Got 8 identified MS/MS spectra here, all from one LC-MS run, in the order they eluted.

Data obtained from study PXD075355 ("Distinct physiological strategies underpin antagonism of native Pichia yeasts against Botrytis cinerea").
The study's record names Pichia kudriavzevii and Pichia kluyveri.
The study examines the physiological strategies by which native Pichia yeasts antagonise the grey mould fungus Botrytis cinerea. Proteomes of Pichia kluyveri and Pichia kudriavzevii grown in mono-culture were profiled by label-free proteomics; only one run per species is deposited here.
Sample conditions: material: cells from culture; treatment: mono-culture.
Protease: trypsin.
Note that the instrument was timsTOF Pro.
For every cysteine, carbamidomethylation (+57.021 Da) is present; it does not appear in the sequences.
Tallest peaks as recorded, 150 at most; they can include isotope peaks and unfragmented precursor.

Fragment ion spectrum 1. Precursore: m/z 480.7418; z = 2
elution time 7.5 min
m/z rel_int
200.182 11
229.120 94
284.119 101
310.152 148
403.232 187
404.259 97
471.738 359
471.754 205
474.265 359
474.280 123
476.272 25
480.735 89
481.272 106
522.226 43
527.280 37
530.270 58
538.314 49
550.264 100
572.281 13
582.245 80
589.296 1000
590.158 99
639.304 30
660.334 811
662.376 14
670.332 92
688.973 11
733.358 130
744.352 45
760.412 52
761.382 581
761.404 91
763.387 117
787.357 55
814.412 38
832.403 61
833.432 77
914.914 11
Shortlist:
- QATADAVER (99%)
Formula: C38H65N13O16 | Matched intensity: 62% | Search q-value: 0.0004 | Neutral mass: 959.469 Da
Fragment matches: 589.30 [y5] | 660.33 [y6] | 761.38 [y7] | 471.74 [p-H2O 2+] | 474.27 [y4] | 403.23 [y3] | 229.12 [internal VE] | 744.35 [y7-NH3] | 814.41 [y8-H2O]

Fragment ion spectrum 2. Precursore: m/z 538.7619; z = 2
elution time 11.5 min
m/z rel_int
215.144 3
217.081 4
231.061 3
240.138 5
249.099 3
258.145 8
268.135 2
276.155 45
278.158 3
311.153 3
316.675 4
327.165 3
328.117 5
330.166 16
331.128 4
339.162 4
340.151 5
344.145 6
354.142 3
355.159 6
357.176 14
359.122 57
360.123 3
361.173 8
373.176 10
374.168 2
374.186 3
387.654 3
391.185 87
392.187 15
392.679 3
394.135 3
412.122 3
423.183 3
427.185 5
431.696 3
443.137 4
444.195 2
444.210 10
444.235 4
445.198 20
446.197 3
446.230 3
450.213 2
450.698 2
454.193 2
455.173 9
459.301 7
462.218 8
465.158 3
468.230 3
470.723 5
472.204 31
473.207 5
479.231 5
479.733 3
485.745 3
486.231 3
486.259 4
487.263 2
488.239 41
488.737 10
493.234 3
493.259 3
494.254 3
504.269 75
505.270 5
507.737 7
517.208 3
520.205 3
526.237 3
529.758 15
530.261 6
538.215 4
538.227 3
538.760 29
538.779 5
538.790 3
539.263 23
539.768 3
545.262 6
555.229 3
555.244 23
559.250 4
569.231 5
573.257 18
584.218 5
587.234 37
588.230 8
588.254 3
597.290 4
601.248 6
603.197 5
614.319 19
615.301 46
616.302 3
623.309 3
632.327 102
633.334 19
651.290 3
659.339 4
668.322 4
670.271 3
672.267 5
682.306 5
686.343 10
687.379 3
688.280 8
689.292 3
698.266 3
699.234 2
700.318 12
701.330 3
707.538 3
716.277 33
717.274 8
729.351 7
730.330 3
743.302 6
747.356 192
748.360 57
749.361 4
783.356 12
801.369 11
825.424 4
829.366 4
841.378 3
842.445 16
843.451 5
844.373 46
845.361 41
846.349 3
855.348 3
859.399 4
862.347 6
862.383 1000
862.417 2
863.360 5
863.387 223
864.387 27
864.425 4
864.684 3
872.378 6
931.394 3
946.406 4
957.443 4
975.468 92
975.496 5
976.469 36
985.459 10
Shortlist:
- TLDDQIDEK (99%)
Formula: C44H73N11O20 | Matched intensity: 85% | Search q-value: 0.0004 | Neutral mass: 1075.509 Da
Fragment matches: 862.38 [y7] | 863.39 [y7 M+1] | 747.36 [y6] | 632.33 [y5] | 975.47 [y8] | 391.19 [y3] | 504.27 [y4] | 748.36 [y6 M+1] | 359.12 [internal DDQ] | 844.37 [y7-H2O] | 615.30 [y5-NH3] | 276.16 [y2] | 488.24 [y8 2+] | 845.36 [y7-NH3] | 976.47 [y8 M+1] | 472.20 [internal LDDQ] | 538.76 [p 2+] | 864.39 [y7 M+2] | 555.24 [b5-H2O] | 539.26 [p 2+ M+1] | 445.20 [b4] | 633.33 [y5 M+1] | 614.32 [y5-H2O] | 573.26 [b5] | 330.17 [b3] | 392.19 [y3 M+1] | 529.76 [p-H2O 2+] | 357.18 [internal DQI] | 783.36 [b7-H2O] | 801.37 [b7] | 488.74 [y8 2+ M+1] | 373.18 [y3-H2O] | 686.34 [b6] | 258.15 [y2-H2O] | 729.35 [y6-H2O] | 545.26 [a5] | 530.26 [p-H2O 2+ M+1] | 344.15 [internal LDD] | 505.27 [y4 M+1] | 479.23 [y8-H2O 2+] | 473.21 [internal LDDQ M+1] | 427.19 [b4-H2O] | 749.36 [y6 M+2] | 486.26 [y4-H2O] | 668.32 [b6-H2O] | 957.44 [y8-H2O] | 215.14 [b2] | 231.06 [internal DD] | 539.77 [p 2+ M+2] | 616.30 [y5-NH3 M+1] | 730.33 [y6-NH3] | 479.73 [y8-H2O 2+ M+1] | 374.19 [y6 2+] | 431.70 [y7 2+] | 423.18 [y7-NH3 2+] | 360.12 [internal DDQ M+1] | 487.26 [y4-H2O M+1]

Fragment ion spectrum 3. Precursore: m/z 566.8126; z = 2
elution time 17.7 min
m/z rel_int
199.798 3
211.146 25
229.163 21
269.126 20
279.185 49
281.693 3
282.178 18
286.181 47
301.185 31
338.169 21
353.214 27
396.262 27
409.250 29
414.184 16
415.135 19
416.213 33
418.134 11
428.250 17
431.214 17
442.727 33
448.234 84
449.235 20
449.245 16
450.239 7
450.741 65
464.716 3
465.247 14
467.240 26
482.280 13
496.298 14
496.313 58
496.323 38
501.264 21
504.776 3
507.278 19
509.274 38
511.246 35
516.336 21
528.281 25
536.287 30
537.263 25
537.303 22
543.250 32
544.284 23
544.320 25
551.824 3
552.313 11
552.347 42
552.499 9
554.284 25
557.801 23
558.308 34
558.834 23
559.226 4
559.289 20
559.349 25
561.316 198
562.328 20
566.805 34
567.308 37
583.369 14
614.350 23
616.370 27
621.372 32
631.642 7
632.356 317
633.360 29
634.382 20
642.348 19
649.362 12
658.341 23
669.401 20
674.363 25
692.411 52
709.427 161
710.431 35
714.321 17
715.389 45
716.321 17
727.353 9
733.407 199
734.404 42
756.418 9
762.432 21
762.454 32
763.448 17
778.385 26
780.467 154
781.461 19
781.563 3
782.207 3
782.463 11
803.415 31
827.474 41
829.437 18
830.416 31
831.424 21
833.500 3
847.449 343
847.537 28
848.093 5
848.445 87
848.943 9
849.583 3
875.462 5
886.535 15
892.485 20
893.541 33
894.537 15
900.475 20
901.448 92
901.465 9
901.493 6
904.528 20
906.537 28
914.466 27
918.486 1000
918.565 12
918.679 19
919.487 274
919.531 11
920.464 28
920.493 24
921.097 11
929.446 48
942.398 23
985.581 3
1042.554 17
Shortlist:
- TLANTAICLR (99%)
Formula: C47H85N15O15S | Matched intensity: 56% | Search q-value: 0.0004 | Neutral mass: 1131.611 Da
Fragment matches: 918.49 [y8] | 847.45 [y7] | 632.36 [y5] | 919.49 [y8 M+1] | 733.41 [y6] | 561.32 [y4] | 901.45 [y8-NH3] | 448.23 [y3] | 450.74 [y8-H2O 2+] | 286.18 [b3] | 715.39 [y6-H2O] | 734.40 [y6 M+1] | 558.31 [p-NH3 2+] | 830.42 [y7-NH3] | 633.36 [y5 M+1] | 554.28 [b6-H2O] | 920.49 [y8 M+2] | 544.28 [y4-NH3] | 557.80 [p-H2O 2+] | 501.26 [b5] | 831.42 [y7-NH3 M+1] | 449.24 [y3 M+1] | 900.48 [y8-H2O] | 507.28 [y9-H2O 2+] | 829.44 [y7-H2O] | 431.21 [y3-NH3] | 450.24 [y3 M+2]

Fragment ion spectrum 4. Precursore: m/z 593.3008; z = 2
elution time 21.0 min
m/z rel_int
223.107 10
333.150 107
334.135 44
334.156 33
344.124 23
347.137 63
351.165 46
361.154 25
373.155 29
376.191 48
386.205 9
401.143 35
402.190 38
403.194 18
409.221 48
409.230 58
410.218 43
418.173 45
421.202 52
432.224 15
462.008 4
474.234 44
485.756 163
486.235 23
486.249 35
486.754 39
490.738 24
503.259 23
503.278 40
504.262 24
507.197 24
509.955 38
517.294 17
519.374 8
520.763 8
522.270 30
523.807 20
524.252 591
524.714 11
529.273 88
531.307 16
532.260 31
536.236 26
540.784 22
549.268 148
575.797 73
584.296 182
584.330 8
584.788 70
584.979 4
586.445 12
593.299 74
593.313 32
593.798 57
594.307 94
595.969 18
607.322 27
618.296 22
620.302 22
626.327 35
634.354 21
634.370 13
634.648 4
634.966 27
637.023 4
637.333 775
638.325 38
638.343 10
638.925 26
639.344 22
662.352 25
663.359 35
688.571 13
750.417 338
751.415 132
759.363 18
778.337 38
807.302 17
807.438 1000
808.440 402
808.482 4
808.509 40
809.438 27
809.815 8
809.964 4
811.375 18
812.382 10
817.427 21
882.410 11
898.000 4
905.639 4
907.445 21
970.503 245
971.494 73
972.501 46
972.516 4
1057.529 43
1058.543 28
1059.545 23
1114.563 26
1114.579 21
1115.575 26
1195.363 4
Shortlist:
- AGSYGLIDFSR (99%)
Formula: C53H80N14O17 | Matched intensity: 70% | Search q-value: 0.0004 | Neutral mass: 1184.587 Da
Fragment matches: 807.44 [y7] | 637.33 [y5] | 524.25 [y4] | 808.44 [y7 M+1] | 750.42 [y6] | 970.50 [y8] | 584.30 [p-H2O 2+] | 485.76 [y8 2+] | 549.27 [b6] | 751.42 [y6 M+1] | 529.27 [y9 2+] | 593.30 [p 2+] | 584.79 [p-NH3 2+] | 593.80 [p 2+ M+1] | 376.19 [internal IDF] | 409.22 [y3] | 418.17 [b5-H2O] | 1057.53 [y9] | 809.44 [y7 M+2] | 1114.56 [y10] | 1115.58 [y10 M+1] | 361.15 [b4-H2O] | 662.35 [b7] | 620.30 [y5-NH3] | 634.35 [a7] | 759.36 [b8-H2O] | 520.76 [y9-NH3 2+]

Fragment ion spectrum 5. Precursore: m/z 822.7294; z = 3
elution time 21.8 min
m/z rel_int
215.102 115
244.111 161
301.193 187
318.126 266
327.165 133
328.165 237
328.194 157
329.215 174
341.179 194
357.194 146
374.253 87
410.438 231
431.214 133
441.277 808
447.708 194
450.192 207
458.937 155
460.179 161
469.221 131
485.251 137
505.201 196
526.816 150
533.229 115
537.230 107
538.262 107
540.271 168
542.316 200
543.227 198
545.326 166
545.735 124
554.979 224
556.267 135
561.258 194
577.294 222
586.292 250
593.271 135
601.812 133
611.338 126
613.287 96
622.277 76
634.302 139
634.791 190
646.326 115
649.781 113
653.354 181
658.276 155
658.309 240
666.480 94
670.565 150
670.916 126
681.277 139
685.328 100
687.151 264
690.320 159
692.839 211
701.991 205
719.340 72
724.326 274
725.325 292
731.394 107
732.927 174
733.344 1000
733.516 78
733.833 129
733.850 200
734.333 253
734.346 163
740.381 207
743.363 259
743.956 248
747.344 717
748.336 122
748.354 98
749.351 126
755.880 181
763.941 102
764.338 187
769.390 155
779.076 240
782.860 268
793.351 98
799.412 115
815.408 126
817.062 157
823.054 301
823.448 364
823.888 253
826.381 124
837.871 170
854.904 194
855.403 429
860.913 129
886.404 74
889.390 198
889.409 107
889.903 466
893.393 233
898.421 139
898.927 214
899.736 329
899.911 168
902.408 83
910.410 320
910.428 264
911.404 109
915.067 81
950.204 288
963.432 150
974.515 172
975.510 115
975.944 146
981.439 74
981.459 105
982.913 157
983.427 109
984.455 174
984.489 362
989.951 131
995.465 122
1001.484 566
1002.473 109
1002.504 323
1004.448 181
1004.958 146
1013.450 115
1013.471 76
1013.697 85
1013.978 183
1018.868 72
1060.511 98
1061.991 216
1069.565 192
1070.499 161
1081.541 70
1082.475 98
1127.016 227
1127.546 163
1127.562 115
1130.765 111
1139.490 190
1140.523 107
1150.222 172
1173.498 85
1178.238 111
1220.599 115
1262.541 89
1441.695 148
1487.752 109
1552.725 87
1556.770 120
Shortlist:
- DVLITESGWPTQGTAYGTCQPGK (99%)
Formula: C107H164N28O37S | Matched intensity: 32% | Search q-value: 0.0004 | Neutral mass: 2465.166 Da
Fragment matches: 733.34 [y14 2+] | 441.28 [b4] | 747.34 [y7] | 1001.48 [b9] | 889.90 [y17-NH3 2+] | 910.41 [y8] | 724.33 [y14-H2O 2+] | 893.39 [y8-NH3] | 898.93 [y17 2+ M+1] | 740.38 [b7-H2O] | 542.32 [b5] | 733.85 [y14 2+ M+1] | 889.39 [y17-H2O 2+] | 561.26 [y11-H2O 2+] | 854.90 [y16 2+] | 301.19 [y3] | 653.35 [b6-H2O] | 1004.45 [y19-H2O 2+] | 734.35 [y14 2+ M+2] | 690.32 [y6] | 328.19 [b3] | 817.06 [p-NH3 3+] | 963.43 [y9-H2O] | 1004.96 [y19-H2O 2+ M+1] | 634.30 [y12 2+] | 898.42 [y17 2+] | 327.17 [internal PTQ] | 431.21 [internal ITES] | 815.41 [b8] | 826.38 [y15 2+] | 1556.77 [b15] | 215.10 [b2] | 533.23 [y10-NH3 2+] | 1013.45 [y19 2+] | 981.46 [y9]

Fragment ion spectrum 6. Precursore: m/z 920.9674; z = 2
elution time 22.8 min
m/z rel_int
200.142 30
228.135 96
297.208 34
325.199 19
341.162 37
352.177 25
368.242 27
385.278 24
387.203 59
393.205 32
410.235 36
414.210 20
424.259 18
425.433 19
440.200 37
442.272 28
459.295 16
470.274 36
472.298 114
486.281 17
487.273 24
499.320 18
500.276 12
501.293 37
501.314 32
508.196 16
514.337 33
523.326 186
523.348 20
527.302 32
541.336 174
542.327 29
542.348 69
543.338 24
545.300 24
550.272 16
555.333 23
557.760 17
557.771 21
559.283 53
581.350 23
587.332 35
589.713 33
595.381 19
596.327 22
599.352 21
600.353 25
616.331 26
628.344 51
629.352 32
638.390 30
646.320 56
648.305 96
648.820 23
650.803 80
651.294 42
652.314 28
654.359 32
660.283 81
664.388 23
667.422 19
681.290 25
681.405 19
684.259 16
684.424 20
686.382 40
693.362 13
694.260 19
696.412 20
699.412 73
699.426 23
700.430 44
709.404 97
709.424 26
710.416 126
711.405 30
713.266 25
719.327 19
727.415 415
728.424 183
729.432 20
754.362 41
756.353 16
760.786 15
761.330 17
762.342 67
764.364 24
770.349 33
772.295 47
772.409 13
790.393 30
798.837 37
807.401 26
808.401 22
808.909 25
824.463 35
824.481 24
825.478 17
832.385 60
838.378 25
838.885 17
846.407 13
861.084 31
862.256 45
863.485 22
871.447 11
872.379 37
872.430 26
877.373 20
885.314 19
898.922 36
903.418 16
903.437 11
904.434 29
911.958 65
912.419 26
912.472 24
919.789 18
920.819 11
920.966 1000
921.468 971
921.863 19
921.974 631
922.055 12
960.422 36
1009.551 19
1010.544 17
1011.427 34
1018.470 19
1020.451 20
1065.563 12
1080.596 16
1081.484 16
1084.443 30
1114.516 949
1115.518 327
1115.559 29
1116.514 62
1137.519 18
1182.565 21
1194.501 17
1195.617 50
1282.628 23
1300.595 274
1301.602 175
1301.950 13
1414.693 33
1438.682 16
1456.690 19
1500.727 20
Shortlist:
- VQLSIWPGGAADSPEGTR (99%)
Formula: C80H125N23O27 | Matched intensity: 66% | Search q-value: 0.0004 | Neutral mass: 1839.920 Da
Fragment matches: 920.97 [p 2+] | 921.47 [p 2+ M+1] | 1114.52 [y12] | 921.97 [p 2+ M+2] | 727.42 [b6] | 1115.52 [y12 M+1] | 1300.60 [y13] | 523.33 [b5-H2O] | 728.42 [b6 M+1] | 1301.60 [y13 M+1] | 541.34 [b5] | 709.40 [b6-H2O] | 228.14 [b2] | 650.80 [y13 2+] | 911.96 [p-H2O 2+] | 1116.51 [y12 M+2] | 832.39 [y8] | 387.20 [internal SIW] | 646.32 [y6] | 559.28 [y5] | 1195.62 [b12] | 341.16 [internal WPG] | 410.24 [b4-H2O] | 824.46 [b7] | 200.14 [a2] | 807.40 [y16 2+] | 1282.63 [b13] | 863.49 [b8-H2O] | 729.43 [b6 M+2] | 1500.73 [y15] | 1009.55 [b10] | 557.76 [y12 2+] | 903.42 [y9] | 1080.60 [b11] | 871.45 [y17 2+]

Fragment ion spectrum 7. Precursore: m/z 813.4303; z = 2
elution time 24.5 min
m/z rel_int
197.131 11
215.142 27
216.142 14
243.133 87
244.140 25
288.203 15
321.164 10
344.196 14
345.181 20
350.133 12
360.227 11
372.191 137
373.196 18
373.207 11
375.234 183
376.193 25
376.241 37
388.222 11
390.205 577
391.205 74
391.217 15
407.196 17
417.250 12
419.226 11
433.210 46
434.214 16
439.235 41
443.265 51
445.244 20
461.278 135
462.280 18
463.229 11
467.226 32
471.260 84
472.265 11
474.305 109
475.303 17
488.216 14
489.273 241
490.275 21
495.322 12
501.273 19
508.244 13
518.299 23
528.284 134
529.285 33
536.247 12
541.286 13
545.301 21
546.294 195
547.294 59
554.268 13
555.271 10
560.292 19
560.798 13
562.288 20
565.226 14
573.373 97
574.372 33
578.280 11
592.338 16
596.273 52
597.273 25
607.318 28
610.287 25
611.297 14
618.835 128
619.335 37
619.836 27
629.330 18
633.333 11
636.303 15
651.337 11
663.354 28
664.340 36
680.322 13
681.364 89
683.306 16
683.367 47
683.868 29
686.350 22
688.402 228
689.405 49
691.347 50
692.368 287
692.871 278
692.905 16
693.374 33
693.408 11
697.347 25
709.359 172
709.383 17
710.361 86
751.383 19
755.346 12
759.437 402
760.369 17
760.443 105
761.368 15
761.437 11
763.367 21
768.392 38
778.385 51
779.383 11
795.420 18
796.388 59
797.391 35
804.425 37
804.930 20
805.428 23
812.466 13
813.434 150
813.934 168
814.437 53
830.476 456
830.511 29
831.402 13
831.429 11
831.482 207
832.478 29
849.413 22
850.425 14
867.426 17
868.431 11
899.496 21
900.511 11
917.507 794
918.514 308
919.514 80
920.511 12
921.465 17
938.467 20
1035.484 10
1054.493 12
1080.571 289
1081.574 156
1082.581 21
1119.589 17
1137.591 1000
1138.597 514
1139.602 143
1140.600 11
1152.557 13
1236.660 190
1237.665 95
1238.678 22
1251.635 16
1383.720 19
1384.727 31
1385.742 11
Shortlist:
- EIFVGYSAADVVSLR (99%)
Formula: C74H116N18O23 | Matched intensity: 87% | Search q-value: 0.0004 | Neutral mass: 1624.846 Da
Fragment matches: 1137.59 [y11] | 917.51 [y9] | 390.21 [b3] | 1138.60 [y11 M+1] | 830.48 [y8] | 759.44 [y7] | 918.51 [y9 M+1] | 1080.57 [y10] | 692.37 [y13 2+] | 692.87 [y13 2+ M+1] | 489.27 [b4] | 688.40 [y6] | 546.29 [b5] | 1236.66 [y12] | 375.23 [y3] | 709.36 [b6] | 813.93 [p 2+ M+1] | 1081.57 [y10 M+1] | 813.43 [p 2+] | 1139.60 [y11 M+2] | 372.19 [b3-H2O] | 461.28 [a4] | 528.28 [b5-H2O] | 618.84 [y12 2+] | 474.31 [y4] | 760.44 [y7 M+1] | 573.37 [y5] | 1237.67 [y12 M+1] | 681.36 [a6] | 243.13 [b2] | 710.36 [b6 M+1] | 471.26 [b4-H2O] | 919.51 [y9 M+2] | 391.21 [b3 M+1] | 796.39 [b7] | 547.29 [b5 M+1] | 814.44 [p 2+ M+2] | 778.39 [b7-H2O] | 691.35 [b6-H2O] | 689.41 [y6 M+1] | 683.37 [y13-H2O 2+] | 768.39 [a7] | 804.43 [p-H2O 2+] | 376.24 [y3 M+1] | 619.34 [y12 2+ M+1] | 797.39 [b7 M+1] | 529.29 [b5-H2O M+1] | 693.37 [y13 2+ M+2] | 574.37 [y5 M+1] | 1384.73 [y13 M+1] | 683.87 [y13-H2O 2+ M+1] | 619.84 [y12 2+ M+2] | 215.14 [a2] | 244.14 [b2 M+1] | 518.30 [a5] | 805.43 [p-H2O 2+ M+2] | 1238.68 [y12 M+2] | 849.41 [b8-H2O] | 1082.58 [y10 M+2] | 490.28 [b4 M+1] | 899.50 [y9-H2O] | 804.93 [p-H2O 2+ M+1] | 938.47 [b9] | 560.29 [y11-H2O 2+] | 1383.72 [y13] | 462.28 [a4 M+1] | 373.20 [b3-H2O M+1] | 867.43 [b8] | 407.20 [internal VGYS] | 1119.59 [y11-H2O] | 1251.64 [b12] | 288.20 [y2] | 560.80 [y11-H2O 2+ M+1] | 1152.56 [b11] | 920.51 [y9 M+3] | 417.25 [internal IFVG] | 472.27 [b4-H2O M+1] | 779.38 [b7-H2O M+1] | 1140.60 [y11 M+3] | 360.23 [internal IFV] | 868.43 [b8 M+1] | 1385.74 [y13 M+2] | 1035.48 [b10-H2O]

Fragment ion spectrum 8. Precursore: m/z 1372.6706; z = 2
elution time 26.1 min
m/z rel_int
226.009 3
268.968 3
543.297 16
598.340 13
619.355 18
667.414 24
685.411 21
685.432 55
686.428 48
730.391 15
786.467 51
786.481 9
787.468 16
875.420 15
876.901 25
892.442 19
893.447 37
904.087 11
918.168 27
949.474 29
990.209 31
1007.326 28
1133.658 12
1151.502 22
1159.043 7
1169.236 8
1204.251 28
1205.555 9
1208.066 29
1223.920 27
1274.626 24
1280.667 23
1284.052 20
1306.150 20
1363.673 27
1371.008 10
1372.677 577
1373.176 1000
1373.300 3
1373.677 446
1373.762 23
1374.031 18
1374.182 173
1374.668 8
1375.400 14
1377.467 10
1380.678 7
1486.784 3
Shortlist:
- VVMVNWYGDSALEM(ox)SM(ox)ITPSGVVVK (90%)
Formula: C121H194N28O38S3 | Matched intensity: 83% | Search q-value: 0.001 | Neutral mass: 2743.327 Da
Fragment matches: 1373.18 [p 2+ M+1] | 1372.68 [p 2+] | 1373.68 [p 2+ M+2] | 1374.18 [p 2+ M+3] | 685.43 [y7] | 786.47 [y8] | 1208.07 [y22 2+] | 949.47 [b8] | 1363.67 [p-H2O 2+] | 667.41 [y7-H2O] | 1280.67 [y12] | 1151.50 [b10] | 892.44 [b7] | 543.30 [b5] | 787.47 [y8 M+1] | 875.42 [b7-NH3] | 1205.56 [b11-NH3]